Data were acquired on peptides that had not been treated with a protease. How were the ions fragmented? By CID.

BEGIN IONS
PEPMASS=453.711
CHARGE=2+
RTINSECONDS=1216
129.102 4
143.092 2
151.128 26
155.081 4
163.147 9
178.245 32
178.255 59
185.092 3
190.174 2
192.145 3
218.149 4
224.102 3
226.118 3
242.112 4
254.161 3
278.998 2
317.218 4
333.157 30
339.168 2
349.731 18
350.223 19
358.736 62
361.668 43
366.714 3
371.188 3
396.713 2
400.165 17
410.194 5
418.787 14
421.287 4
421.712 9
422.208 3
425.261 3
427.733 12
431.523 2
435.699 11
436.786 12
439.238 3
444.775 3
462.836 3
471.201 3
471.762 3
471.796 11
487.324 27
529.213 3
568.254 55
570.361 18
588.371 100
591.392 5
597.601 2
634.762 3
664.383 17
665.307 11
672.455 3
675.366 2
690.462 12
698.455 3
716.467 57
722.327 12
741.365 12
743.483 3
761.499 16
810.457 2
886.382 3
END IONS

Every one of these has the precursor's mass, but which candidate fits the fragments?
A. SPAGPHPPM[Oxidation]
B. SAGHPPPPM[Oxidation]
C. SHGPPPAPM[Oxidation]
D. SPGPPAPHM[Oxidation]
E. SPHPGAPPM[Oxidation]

D: SPGPPAPHM[Oxidation]. Matched b and y ions stand at 6 for A, 3 for B, 3 for C, 13 for D and 6 for E.

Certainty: 0.99
Peak identities: 400.17 y3 | 471.20 y4 | 568.25 y5 | 665.31 y6 | 333.16 y6^2 | 722.33 y7 | 361.67 y7^2 | 410.19 y8^2 | 185.09 b2 | 242.11 b3 | 339.17 b4 | 741.37 b8 | 371.19 b8^2 | 224.10 b3-H2O | 421.71 precursor-CH4SO^2